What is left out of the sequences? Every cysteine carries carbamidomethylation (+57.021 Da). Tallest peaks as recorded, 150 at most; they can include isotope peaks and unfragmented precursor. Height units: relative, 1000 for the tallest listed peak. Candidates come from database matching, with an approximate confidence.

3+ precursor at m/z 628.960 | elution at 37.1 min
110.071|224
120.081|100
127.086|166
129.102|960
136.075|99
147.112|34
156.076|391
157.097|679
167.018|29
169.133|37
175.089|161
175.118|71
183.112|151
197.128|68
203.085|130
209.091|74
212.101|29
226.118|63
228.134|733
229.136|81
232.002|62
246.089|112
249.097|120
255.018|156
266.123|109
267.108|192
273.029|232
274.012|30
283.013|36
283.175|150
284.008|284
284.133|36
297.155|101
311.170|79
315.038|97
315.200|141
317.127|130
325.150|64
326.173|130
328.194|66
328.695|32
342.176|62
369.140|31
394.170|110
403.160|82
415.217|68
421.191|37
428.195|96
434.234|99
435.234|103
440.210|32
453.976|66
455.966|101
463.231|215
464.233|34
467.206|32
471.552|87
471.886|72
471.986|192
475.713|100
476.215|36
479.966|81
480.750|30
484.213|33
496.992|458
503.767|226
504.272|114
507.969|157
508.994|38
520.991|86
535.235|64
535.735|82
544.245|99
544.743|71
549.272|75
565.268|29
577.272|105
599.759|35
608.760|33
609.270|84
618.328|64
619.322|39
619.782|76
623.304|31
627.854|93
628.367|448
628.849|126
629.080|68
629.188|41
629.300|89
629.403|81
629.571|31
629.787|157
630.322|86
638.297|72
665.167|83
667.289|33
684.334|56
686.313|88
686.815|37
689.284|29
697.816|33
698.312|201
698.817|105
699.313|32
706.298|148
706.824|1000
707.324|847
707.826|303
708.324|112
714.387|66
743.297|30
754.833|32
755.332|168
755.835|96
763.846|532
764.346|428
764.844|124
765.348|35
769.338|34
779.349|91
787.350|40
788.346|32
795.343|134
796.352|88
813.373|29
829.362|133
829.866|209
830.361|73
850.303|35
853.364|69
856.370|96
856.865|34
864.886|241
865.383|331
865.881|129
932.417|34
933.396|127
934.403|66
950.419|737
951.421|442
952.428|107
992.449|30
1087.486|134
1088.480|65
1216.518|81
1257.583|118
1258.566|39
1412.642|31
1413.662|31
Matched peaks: y1 +H = 156.08, y2 +Q = 284.13, y3 +H = 421.19, y4 +N = 535.24, y7 +GGG = 706.30, y8 +F = 853.36, y9 +P = 950.42, y9^2 = 475.71, y10 +H = 1087.49, y10^2 = 544.25, y11 +E = 1216.52, y11^2 = 608.76, y13 +PV = 1412.64, y13^2 = 706.82, y14^2 +N = 763.85, y15^2 +M = 829.36, y16^2 +A = 864.89, b2 +GV = 157.10, b3 +A = 228.13, b17^2 = 865.38, y2-H2O = 266.12, y2-NH3 = 267.11, y9-NH3 = 933.40, y9-NH3^2 = 467.21, y10-NH3^2 = 535.74, y11-H2O^2 = 599.76, y13-H2O^2 = 697.82, y13-NH3^2 = 698.31, y14-H2O^2 = 754.83, y14-NH3^2 = 755.33, y16-NH3^2 = 856.37, b13-H2O^2 = 638.30, a2 = 129.10, internal PV-CO = 169.13, internal AM-CO = 175.09, internal PV = 197.13, internal AM = 203.09, internal NP = 212.10, internal MN = 246.09, internal NPV = 311.17, internal AMN = 317.13, internal PVE = 326.17, internal NPVE = 440.21, internal PVEH = 463.23, Imm-H = 110.07, Imm-F = 120.08, b3 isotope = 229.14, internal PVEH isotope = 464.23, y9^2 isotope = 476.22, y10^2 isotope = 544.74, y13-NH3^2 isotope = 698.82, y13-NH3^2 2nd isotope = 699.31, y13^2 isotope = 707.32, y13^2 2nd isotope = 707.83, y13^2 3rd isotope = 708.32, y14-NH3^2 isotope = 755.84, y14^2 isotope = 764.35, y14^2 2nd isotope = 764.84, y14^2 3rd isotope = 765.35, y15^2 isotope = 829.87, y15^2 2nd isotope = 830.36, y16-NH3^2 isotope = 856.87, b17^2 isotope = 865.88, y9-NH3 isotope = 934.40, y9 isotope = 951.42, y9 2nd isotope = 952.43, y10 isotope = 1088.48
Ranked matches:
* GVAMNPVEHPFGGGNHQH: 0.90
Modified residues: none
Theoretical neutral mass: 1883.8485 Da
Matched intensity: 63%
Bonds covered: 13 of 17
Taxon: Homo sapiens
Measured neutral mass: 1883.858 Da
Order not fixed by the main ion series: G1-V2, P6-V7

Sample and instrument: Source species: Homo sapiens. Method used for fragmentation: HCD.